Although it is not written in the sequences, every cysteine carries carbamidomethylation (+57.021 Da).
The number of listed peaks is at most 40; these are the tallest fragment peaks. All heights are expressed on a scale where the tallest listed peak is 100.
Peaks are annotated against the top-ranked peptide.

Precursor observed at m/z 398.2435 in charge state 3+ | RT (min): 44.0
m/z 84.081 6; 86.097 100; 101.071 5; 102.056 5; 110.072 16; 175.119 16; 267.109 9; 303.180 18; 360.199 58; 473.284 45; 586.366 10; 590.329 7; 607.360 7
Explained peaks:
175.119: y1 +R
303.180: y2 +Q
360.199: y3 +G
473.284: y4 +I
586.366: y5 +L
607.360: b5
590.329: b5-NH3
267.109: HE internal
84.081: imm(K-NH3)
86.097: imm(L/I)
101.071: imm(Q)
102.056: imm(E)
110.072: imm(H)
Proposed peptide: KVHELLIGQR 99%
Formula: C53H93N17O14; Monoisotopic mass: 1191.7088 Da; Mass error: -0.1 ppm; Bonds covered: 5 of 9; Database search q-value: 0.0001; Order not fixed by the main ion series: K1-L5

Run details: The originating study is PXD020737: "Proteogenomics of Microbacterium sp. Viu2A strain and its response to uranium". Source organism: Microbacterium sp. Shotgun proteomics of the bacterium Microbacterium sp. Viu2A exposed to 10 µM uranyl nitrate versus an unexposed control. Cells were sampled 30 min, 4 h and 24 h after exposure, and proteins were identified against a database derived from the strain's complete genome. Conditions of this sample: strain: Viu2A. Digestion of the proteins employed trypsin. Spectra were acquired on Q Exactive HF.